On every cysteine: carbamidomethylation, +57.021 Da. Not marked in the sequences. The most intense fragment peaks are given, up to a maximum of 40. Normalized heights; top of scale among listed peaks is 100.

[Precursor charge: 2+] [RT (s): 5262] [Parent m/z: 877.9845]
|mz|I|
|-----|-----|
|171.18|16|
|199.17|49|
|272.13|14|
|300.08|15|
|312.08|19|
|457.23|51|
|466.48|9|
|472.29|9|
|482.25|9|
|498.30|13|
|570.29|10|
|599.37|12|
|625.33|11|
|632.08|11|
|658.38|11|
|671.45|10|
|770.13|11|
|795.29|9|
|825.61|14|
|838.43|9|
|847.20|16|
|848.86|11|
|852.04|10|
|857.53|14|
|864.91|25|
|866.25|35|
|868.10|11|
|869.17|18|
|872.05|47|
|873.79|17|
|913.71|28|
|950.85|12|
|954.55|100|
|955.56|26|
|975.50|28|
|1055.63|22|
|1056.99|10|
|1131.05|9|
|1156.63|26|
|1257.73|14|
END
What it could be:
1) VVIWTTTPWTLPANR, 99%
Mods: none
Elemental formula: C83H127N21O21
Theoretical neutral mass: 1753.9515 Da
Share of listed intensity explained: 50%
Bond coverage: 9 of 14
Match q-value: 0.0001
Observed mass: 1753.954 Da
Order not shown by the fragments: I3-W4, P12-R15
Assignments: a2 at 171.18 | b2 at 199.17 | y2-NH3 at 272.13 | y4 at 457.23 | b4 at 498.30 | y5 at 570.29 | b5 at 599.37 | y6 at 671.45 | y7 at 857.53 | precursor-H2O++ at 869.17 | y8 at 954.55 | y8 13C at 955.56 | y9 at 1055.63 | y10 at 1156.63 | y11 at 1257.73

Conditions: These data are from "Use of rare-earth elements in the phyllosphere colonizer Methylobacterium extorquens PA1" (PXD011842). The material is from Methylorubrum extorquens PA1. Sample conditions: strain: PA1; material: bacterial cells; setting: in planta (Arabidopsis thaliana phyllosphere). Peptides were generated by digestion with trypsin. Precursors were fragmented using HCD; instrument: Orbitrap Fusion. Fragment masses are of low resolution, good to about 0.5 m/z.